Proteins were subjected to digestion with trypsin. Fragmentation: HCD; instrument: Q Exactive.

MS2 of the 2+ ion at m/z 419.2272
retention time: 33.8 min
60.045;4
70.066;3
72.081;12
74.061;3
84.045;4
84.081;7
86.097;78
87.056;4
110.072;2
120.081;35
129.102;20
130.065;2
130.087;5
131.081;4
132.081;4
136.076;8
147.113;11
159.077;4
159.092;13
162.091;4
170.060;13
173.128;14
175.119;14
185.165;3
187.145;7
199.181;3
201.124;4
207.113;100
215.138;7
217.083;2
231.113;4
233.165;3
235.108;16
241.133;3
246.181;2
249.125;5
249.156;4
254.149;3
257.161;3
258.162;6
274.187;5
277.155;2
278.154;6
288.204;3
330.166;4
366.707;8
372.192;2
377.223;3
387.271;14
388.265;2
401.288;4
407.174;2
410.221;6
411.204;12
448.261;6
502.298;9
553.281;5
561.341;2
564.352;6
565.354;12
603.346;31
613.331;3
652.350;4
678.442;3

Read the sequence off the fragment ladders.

The precursor is at m/z 419.2272, its charge is 2+, and its neutral mass is 836.440 Da.

y series (read from the C-terminus; start 19.018, water plus a proton):
y1 175.119: +156.101 = R
y2 274.187: +99.068 = V
y3 387.271: +113.084 = L/I
y4 502.298: +115.027 = D
y5 603.346: +101.048 = T
The last y ion falls 234.10 short of MH+, which corresponds to tentatively A + Y, or F + S, or H + P, order unknown

These singly charged ions give only part of the sequence: <234.10>TDLVR. Any L could be I.

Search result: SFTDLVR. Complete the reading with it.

SF accounts for the 234.10 gap (calc. 234.100).
Calculated mass 836.439 Da; observed 836.440 Da.

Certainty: secure, 99%
Peaks accounted for:
m/z 60.045: a1
m/z 72.081: V immonium
m/z 74.061: T immonium
m/z 86.097: L/I immonium
m/z 120.081: F immonium
m/z 175.119: y1
m/z 207.113: a2
m/z 217.083: internal TD
m/z 231.113: internal FT-H2O
m/z 235.108: b2
m/z 249.125: internal FT
m/z 257.161: y2-NH3
m/z 274.187: y2
m/z 330.166: internal TDL
m/z 366.707: y6-H2O++
m/z 387.271: y3
m/z 410.221: precursor-H2O++
m/z 502.298: y4
m/z 603.346: y5